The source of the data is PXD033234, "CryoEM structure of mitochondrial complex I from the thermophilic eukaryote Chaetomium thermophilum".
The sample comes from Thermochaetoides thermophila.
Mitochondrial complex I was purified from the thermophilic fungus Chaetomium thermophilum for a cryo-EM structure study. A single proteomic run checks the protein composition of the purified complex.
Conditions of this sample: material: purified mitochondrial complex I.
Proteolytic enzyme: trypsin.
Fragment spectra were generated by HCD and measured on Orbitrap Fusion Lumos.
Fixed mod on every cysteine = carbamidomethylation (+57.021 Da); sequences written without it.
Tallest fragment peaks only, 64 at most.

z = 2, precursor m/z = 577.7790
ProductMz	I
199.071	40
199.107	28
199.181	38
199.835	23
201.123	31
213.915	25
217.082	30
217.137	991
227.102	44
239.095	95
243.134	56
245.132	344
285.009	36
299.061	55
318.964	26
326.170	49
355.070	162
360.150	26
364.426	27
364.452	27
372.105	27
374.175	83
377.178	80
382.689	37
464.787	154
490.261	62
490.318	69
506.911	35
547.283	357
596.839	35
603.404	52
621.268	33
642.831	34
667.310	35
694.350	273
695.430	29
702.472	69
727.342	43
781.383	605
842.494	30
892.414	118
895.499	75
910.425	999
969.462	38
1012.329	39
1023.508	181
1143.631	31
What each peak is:
- y8, 910.425
- a2, 217.137
- y7, 781.383
- y5, 547.283
- b2, 245.132
- y6, 694.350
- y9, 1023.508
- y8-H2O, 892.414
- b3, 374.175
- y3, 377.178
- y4, 490.261
- int. LE, 243.134
- int. ES-H2O, 199.071
- int. LS, 201.123
- int. ES, 217.082
- y3-NH3, 360.150
Best match: MLESFGLSDR
Posterior probability: 99%
Precursor error: -0.3 ppm | Explained intensity: 74% | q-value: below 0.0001 | Organism: Chaetomium thermophilum | Measured neutral mass: 1153.543 Da | Order not fixed by the main ion series: S8-R10